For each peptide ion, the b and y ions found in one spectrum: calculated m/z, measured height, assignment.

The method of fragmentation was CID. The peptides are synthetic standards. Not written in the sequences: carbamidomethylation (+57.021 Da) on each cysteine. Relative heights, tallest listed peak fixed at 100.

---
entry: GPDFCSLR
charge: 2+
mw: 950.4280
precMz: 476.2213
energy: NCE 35
ms2:
  155.081: 9  # b(2)
  175.119: 9  # y(1)
  268.136: 1  # y(4)^2+
  270.108: 35  # b(3)
  288.203: 8  # y(2)
  341.671: 2  # y(5)^2+
  375.235: 41  # y(3)
  399.184: 9  # y(6)^2+
  417.177: 25  # b(4)
  447.711: 44  # y(7)^2+
  535.266: 100  # y(4)
  577.208: 12  # b(5)
  664.240: 4  # b(6)
  682.334: 70  # y(5)
  777.324: 5  # b(7)
  797.361: 71  # y(6)
  894.414: 1  # y(7)

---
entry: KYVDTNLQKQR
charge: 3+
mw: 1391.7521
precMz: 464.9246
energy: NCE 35
ms2:
  175.119: 2  # y(1)
  216.140: 1  # y(3)^2+
  280.169: 1  # y(4)^2+
  292.166: 2  # b(2)
  303.178: 5  # y(2)
  304.158: 1  # b(5)^2+
  336.711: 4  # y(5)^2+
  361.179: 1  # b(6)^2+
  391.234: 1  # b(3)
  393.733: 1  # y(6)^2+
  431.272: 10  # y(3)
  444.257: 55  # y(7)^2+
  481.751: 1  # b(8)^2+
  501.770: 13  # y(8)^2+
  506.261: 10  # b(4)
  545.798: 1  # b(9)^2+
  551.304: 59  # y(9)^2+
  559.331: 7  # y(4)
  607.309: 1  # b(5)
  609.828: 2  # b(10)^2+
  632.836: 100  # y(10)^2+
  672.415: 2  # y(5)
  721.352: 3  # b(6)
  786.458: 1  # y(6)
  834.436: 1  # b(7)
  887.506: 1  # y(7)
  962.494: 1  # b(8)
  1002.533: 1  # y(8)
  1090.589: 1  # b(9)

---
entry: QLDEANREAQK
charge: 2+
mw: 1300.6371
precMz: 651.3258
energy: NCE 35
ms2:
  242.150: 30  # b(2)
  275.171: 24  # y(2)
  316.180: 10  # y(5)^2+
  346.208: 14  # y(3)
  357.177: 44  # b(3)
  373.201: 10  # y(6)^2+
  408.720: 18  # y(7)^2+
  473.241: 49  # y(8)^2+
  478.725: 72  # b(8)^2+
  530.755: 35  # y(9)^2+
  557.257: 13  # b(5)
  578.273: 50  # b(10)^2+
  745.395: 29  # y(6)
  816.432: 26  # y(7)
  945.475: 79  # y(8)
  956.443: 16  # b(8)
  1027.480: 52  # b(9)
  1060.502: 67  # y(9)
  1155.539: 100  # b(10)
  1173.586: 14  # y(10)

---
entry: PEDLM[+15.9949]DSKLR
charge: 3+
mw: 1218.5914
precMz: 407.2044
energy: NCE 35
ms2:
  175.119: 6  # y(1)
  208.653: 3  # y(3)^2+
  227.103: 12  # b(2)
  252.169: 100  # y(4)^2+
  288.203: 28  # y(2)
  309.682: 3  # y(5)^2+
  342.130: 10  # b(3)
  383.200: 6  # y(6)^2+
  416.298: 8  # y(3)
  439.742: 17  # y(7)^2+
  455.214: 10  # b(4)
  497.255: 53  # y(8)^2+
  503.330: 7  # y(4)
  523.247: 1  # b(9)^2+
  561.777: 42  # y(9)^2+
  602.249: 3  # b(5)
  618.357: 11  # y(5)
  717.276: 26  # b(6)
  765.392: 2  # y(6)
  804.308: 1  # b(7)
  878.476: 1  # y(7)
  932.403: 1  # b(8)

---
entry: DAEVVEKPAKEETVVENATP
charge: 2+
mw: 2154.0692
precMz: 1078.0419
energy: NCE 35
ms2:
  316.114: 3  # b(3)
  402.198: 1  # y(4)
  415.182: 14  # b(4)
  514.251: 13  # b(5)
  531.241: 1  # y(5)
  534.290: 1  # b(10)^2+
  608.806: 1  # y(11)^2+
  630.309: 2  # y(6)
  643.293: 22  # b(6)
  644.325: 3  # y(12)^2+
  663.333: 1  # b(12)^2+
  692.851: 1  # y(13)^2+
  713.857: 1  # b(13)^2+
  729.378: 1  # y(7)
  756.899: 1  # y(14)^2+
  763.391: 1  # b(14)^2+
  771.388: 4  # b(7)
  812.925: 4  # b(15)^2+
  821.420: 1  # y(15)^2+
  830.425: 1  # y(8)
  868.441: 2  # b(8)
  870.954: 3  # y(16)^2+
  877.446: 6  # b(16)^2+
  920.489: 6  # y(17)^2+
  934.468: 5  # b(17)^2+
  939.478: 8  # b(9)
  959.468: 1  # y(9)
  969.986: 32  # b(18)^2+
  985.010: 4  # y(18)^2+
  1020.510: 100  # b(19)^2+
  1020.528: 100  # y(19)^2+
  1067.573: 2  # b(10)
  1088.511: 1  # y(10)
  1196.616: 3  # b(11)
  1216.606: 1  # y(11)
  1287.643: 1  # y(12)
  1325.658: 4  # b(12)
  1384.695: 12  # y(13)
  1426.706: 3  # b(13)
  1512.790: 4  # y(14)
  1525.774: 19  # b(14)
  1624.843: 15  # b(15)
  1641.833: 2  # y(15)
  1740.901: 1  # y(16)
  1753.885: 5  # b(16)
  1867.928: 1  # b(17)
  1938.965: 1  # b(18)

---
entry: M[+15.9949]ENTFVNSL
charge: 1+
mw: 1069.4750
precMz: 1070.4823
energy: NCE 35
ms2:
  333.177: 1  # y(3)
  391.128: 14  # b(3)
  432.245: 2  # y(4)
  492.176: 18  # b(4)
  579.314: 10  # y(5)
  639.244: 50  # b(5)
  680.361: 12  # y(6)
  738.313: 100  # b(6)
  794.404: 13  # y(7)
  852.356: 47  # b(7)
  923.447: 2  # y(8)
  939.388: 61  # b(8)

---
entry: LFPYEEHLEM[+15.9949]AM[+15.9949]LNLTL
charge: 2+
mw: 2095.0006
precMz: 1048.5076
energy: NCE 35
ms2:
  346.234: 1  # y(3)
  358.213: 1  # b(3)
  460.277: 3  # y(4)
  515.256: 1  # b(8)^2+
  521.276: 1  # b(4)
  573.361: 5  # y(5)
  650.318: 1  # b(5)
  653.295: 1  # b(10)^2+
  659.331: 1  # y(11)^2+
  688.813: 7  # b(11)^2+
  720.396: 4  # y(6)
  723.852: 1  # y(12)^2+
  762.331: 14  # b(12)^2+
  779.361: 2  # b(6)
  788.373: 3  # y(13)^2+
  791.433: 5  # y(7)
  818.873: 7  # b(13)^2+
  869.905: 1  # y(14)^2+
  875.894: 31  # b(14)^2+
  916.420: 3  # b(7)
  938.469: 7  # y(8)
  982.960: 100  # b(16)^2+
  991.966: 1  # y(16)^2+
  1029.504: 7  # b(8)
  1067.511: 2  # y(9)
  1158.547: 13  # b(9)
  1180.595: 2  # y(10)
  1305.582: 12  # b(10)
  1317.654: 3  # y(11)
  1376.619: 22  # b(11)
  1446.697: 2  # y(12)
  1523.655: 20  # b(12)
  1575.739: 2  # y(13)
  1636.739: 19  # b(13)
  1738.803: 1  # y(14)
  1750.781: 5  # b(14)
  1835.855: 2  # y(15)
  1863.866: 1  # b(15)
  1964.913: 1  # b(16)

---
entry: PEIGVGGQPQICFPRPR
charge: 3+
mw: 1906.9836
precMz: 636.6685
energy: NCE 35
ms2:
  214.640: 1  # y(3)^2+
  227.103: 13  # b(2)
  263.166: 1  # y(4)^2+
  272.172: 1  # y(2)
  340.187: 7  # b(3)
  397.208: 3  # b(4)
  416.716: 1  # y(6)^2+
  428.273: 1  # y(3)
  473.258: 1  # y(7)^2+
  496.277: 7  # b(5)
  525.326: 1  # y(4)
  537.287: 1  # y(8)^2+
  553.298: 3  # b(6)
  585.814: 11  # y(9)^2+
  610.320: 3  # b(7)
  649.843: 1  # y(10)^2+
  672.394: 1  # y(5)
  678.354: 14  # y(11)^2+
  706.864: 44  # y(12)^2+
  738.378: 4  # b(8)
  756.399: 18  # y(13)^2+
  784.909: 79  # y(14)^2+
  818.917: 1  # b(15)^2+
  832.425: 2  # y(6)
  841.451: 100  # y(15)^2+
  867.443: 1  # b(16)^2+
  905.973: 5  # y(16)^2+
  945.509: 1  # y(7)
  963.489: 1  # b(10)
  1073.567: 1  # y(8)
  1076.573: 1  # b(11)
  1298.679: 1  # y(10)
  1355.700: 1  # y(11)
  1383.673: 1  # b(13)
  1412.722: 1  # y(12)

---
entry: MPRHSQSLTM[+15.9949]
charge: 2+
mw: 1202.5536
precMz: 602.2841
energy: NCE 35
ms2:
  229.101: 1  # b(2)
  267.101: 48  # y(2)
  369.179: 2  # b(6)^2+
  380.185: 8  # y(3)
  385.202: 10  # b(3)
  410.187: 1  # y(7)^2+
  412.695: 10  # b(7)^2+
  467.217: 13  # y(4)
  469.237: 34  # b(8)^2+
  488.237: 10  # y(8)^2+
  519.761: 100  # b(9)^2+
  522.261: 18  # b(4)
  536.764: 21  # y(9)^2+
  595.276: 4  # y(5)
  609.293: 4  # b(5)
  682.308: 10  # y(6)
  737.351: 40  # b(6)
  819.367: 20  # y(7)
  824.383: 15  # b(7)
  937.467: 70  # b(8)
  975.468: 3  # y(8)
  1038.515: 22  # b(9)
  1072.520: 3  # y(9)

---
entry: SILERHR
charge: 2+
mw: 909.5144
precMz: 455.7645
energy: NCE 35
ms2:
  175.119: 78  # y(1)
  201.123: 39  # b(2)
  299.164: 4  # y(4)^2+
  300.179: 1  # b(5)^2+
  312.178: 34  # y(2)
  314.207: 14  # b(3)
  355.706: 20  # y(5)^2+
  368.709: 3  # b(6)^2+
  412.248: 4  # y(6)^2+
  443.250: 8  # b(4)
  468.279: 18  # y(3)
  597.322: 7  # y(4)
  599.351: 38  # b(5)
  710.406: 7  # y(5)
  736.410: 100  # b(6)

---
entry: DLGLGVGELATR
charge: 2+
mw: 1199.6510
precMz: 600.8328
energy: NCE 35
ms2:
  175.119: 1  # y(1)
  229.118: 12  # b(2)
  276.167: 2  # y(2)
  286.140: 36  # b(3)
  347.204: 9  # y(3)
  373.214: 1  # y(7)^2+
  399.224: 30  # b(4)
  401.725: 1  # y(8)^2+
  456.245: 16  # b(5)
  458.267: 6  # y(9)^2+
  460.288: 8  # y(4)
  486.777: 21  # y(10)^2+
  543.319: 6  # y(11)^2+
  555.314: 67  # b(6)
  589.330: 9  # y(5)
  612.335: 4  # b(7)
  646.352: 90  # y(6)
  741.378: 9  # b(8)
  745.420: 20  # y(7)
  802.442: 100  # y(8)
  854.462: 13  # b(9)
  915.526: 6  # y(9)
  925.499: 2  # b(10)
  972.547: 14  # y(10)
  1026.547: 1  # b(11)
  1085.631: 1  # y(11)

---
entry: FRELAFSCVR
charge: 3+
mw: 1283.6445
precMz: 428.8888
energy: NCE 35
ms2:
  175.119: 4  # y(1)
  217.613: 3  # y(3)^2+
  261.129: 30  # y(4)^2+
  274.187: 16  # y(2)
  304.177: 5  # b(2)
  309.174: 34  # b(5)^2+
  334.663: 100  # y(5)^2+
  370.181: 4  # y(6)^2+
  382.708: 46  # b(6)^2+
  426.723: 1  # y(7)^2+
  433.219: 4  # b(3)
  434.218: 21  # y(3)
  491.245: 1  # y(8)^2+
  506.239: 7  # b(8)^2+
  521.250: 69  # y(4)
  546.303: 17  # b(4)
  555.774: 4  # b(9)^2+
  569.295: 1  # y(9)^2+
  617.341: 65  # b(5)
  668.318: 27  # y(5)
  739.356: 1  # y(6)
  764.409: 12  # b(6)
  851.441: 1  # b(7)
  852.440: 1  # y(7)
  1011.472: 1  # b(8)

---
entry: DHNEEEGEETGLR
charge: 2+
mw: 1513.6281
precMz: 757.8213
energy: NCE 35
ms2:
  253.093: 27  # b(2)
  288.203: 1  # y(2)
  345.224: 5  # y(3)
  367.136: 9  # b(3)
  381.193: 1  # y(7)^2+
  446.272: 18  # y(4)
  496.179: 15  # b(4)
  510.236: 1  # y(9)^2+
  575.315: 23  # y(5)
  614.223: 1  # b(11)^2+
  625.221: 20  # b(5)
  631.778: 2  # y(11)^2+
  700.308: 66  # y(12)^2+
  704.357: 7  # y(6)
  761.379: 8  # y(7)
  811.285: 4  # b(7)
  890.421: 45  # y(8)
  940.328: 13  # b(8)
  1019.464: 47  # y(9)
  1069.370: 13  # b(9)
  1148.507: 42  # y(10)
  1170.418: 5  # b(10)
  1227.440: 3  # b(11)
  1262.550: 100  # y(11)
  1340.524: 8  # b(12)
  1399.608: 1  # y(12)